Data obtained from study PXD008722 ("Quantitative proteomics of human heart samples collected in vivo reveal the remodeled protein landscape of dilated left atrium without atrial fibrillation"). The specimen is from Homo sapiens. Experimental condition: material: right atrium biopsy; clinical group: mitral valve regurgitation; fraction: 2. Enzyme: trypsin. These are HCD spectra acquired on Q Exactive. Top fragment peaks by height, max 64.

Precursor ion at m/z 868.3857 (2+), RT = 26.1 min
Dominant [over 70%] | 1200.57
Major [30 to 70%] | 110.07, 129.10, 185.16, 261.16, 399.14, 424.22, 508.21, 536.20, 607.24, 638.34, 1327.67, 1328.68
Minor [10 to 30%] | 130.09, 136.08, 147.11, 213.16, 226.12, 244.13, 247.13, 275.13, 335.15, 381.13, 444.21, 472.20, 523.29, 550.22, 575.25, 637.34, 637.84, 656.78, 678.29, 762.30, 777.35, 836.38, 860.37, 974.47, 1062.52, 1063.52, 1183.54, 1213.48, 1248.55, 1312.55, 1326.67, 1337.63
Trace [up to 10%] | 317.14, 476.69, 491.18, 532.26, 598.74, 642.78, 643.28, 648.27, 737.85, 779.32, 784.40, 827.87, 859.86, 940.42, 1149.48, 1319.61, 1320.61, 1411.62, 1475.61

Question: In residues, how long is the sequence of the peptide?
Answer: Number of residues: 13.

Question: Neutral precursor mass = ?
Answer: (m/z − 1.00728) × 2 = 1734.757 Da.

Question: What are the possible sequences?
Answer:
1. M[+15.9949]NHHPEW[+3.9949]FNVYNK (0.90)

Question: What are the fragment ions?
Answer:
y1 147.11
y2 261.16
y3 424.22
y4 523.29
y5 637.34
y6 784.40
y7 974.47
y9 1200.57
y10 1337.63
y11 2+ 737.85
b3 399.14
b4 536.20
b6 762.30
b7 2+ 476.69
b8 2+ 550.22
b9 1213.48
b9 2+ 607.24
b10 1312.55
b10 2+ 656.78
b11 1475.61
y1-H2O 129.10
y1-NH3 130.09
y2-NH3 244.13
y9-NH3 1183.54
y10-H2O 1319.61
b3-CH4SO 335.15
b3-H2O 381.13
b4-CH4SO 472.20
b9-NH3 2+ 598.74
b10-CH4SO 1248.55
b10-NH3 2+ 648.27
b11-CH4SO 1411.62
a4 508.21
parent-CH4SO 2+ 836.38
parent-NH3 2+ 859.86
internal HH-CO 247.13
internal HH 275.13
internal PEW[+3.9949]FN 678.29
internal PEW[+3.9949]FNV 777.35
imm H 110.07
imm Y 136.08
parent-NH3 2+ iso1 860.37
y10-H2O iso1 1320.61

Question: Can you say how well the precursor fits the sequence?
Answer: Computed m/z 868.3859, giving -0.2 ppm error.

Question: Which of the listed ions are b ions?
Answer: b3, b4, b6, b7, b8, b9, b10 and b11.

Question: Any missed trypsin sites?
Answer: None.